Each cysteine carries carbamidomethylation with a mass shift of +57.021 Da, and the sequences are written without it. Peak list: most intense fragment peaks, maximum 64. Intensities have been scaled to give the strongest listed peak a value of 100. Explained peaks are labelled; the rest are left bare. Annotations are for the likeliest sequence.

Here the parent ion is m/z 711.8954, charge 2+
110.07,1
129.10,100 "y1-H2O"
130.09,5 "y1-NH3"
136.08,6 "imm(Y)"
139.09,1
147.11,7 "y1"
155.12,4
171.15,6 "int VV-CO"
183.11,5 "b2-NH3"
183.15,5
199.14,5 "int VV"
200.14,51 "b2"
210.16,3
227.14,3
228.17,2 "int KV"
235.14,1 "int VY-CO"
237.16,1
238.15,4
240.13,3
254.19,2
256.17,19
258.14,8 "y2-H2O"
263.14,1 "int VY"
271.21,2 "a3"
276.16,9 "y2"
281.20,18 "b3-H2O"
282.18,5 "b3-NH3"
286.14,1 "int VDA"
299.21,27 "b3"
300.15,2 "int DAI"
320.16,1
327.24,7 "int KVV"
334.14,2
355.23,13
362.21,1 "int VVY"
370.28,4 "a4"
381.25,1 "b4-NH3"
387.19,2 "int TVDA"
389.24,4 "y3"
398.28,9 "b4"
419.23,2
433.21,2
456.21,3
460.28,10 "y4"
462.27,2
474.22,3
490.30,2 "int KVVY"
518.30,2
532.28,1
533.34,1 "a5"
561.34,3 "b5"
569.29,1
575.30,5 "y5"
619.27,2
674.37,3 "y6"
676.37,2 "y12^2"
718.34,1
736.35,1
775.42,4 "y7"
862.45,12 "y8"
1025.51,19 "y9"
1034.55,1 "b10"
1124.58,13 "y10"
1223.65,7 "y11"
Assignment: AKVVYSTVDAIEK (99%)
Modified residues: none
Calculated mass: 1421.7766 Da
Error: -0.2 ppm
Bond coverage: 12 of 12
From protein: Alanine dehydrogenase (aladh, B6ENN0)
Protein positions: 215-227
Taxon: Aliivibrio salmonicida
Neutral mass: 1421.776 Da

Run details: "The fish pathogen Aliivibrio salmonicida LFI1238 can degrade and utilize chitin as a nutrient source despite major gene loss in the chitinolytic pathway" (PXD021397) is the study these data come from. Source organism: Aliivibrio salmonicida LFI1238. The study tests whether the fish pathogen Aliivibrio salmonicida LFI1238 can degrade and use chitin despite gene decay in its chitinolytic pathway. Proteomics was done on cultures grown on beta-chitin as the sole carbon source, split into supernatant, cell pellet and substrate-bound fractions, to detect the chitinase and lytic polysaccharide monooxygenases. Experimental condition: strain: LFI1238; medium: minimal medium with 1% beta-chitin as sole carbon source; time: mid-exponential phase. Digested with trypsin. Note that the data were acquired on Q Exactive with HCD fragmentation.